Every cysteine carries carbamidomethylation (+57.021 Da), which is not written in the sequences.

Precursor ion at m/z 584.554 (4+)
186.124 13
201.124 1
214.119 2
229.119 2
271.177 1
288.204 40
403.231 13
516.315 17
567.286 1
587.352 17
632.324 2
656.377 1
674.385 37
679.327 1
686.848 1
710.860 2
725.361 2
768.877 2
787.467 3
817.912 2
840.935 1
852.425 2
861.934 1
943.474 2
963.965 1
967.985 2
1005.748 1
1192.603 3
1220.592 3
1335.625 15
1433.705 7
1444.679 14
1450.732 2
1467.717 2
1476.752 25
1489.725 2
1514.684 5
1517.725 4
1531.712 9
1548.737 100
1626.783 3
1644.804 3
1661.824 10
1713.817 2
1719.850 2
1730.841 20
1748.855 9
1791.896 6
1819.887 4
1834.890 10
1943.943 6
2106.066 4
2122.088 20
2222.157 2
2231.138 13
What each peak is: -
Plausible peptides: unknown

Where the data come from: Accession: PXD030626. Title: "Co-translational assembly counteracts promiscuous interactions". In terms of species, the sample is from Saccharomyces cerevisiae. Recorded for this sample: material: affinity pull-down eluate. The proteins underwent trypsin digestion. MS used: Orbitrap Fusion Lumos. Fragment m/z values are singly charged equivalents where a charge could be assigned, and as recorded otherwise.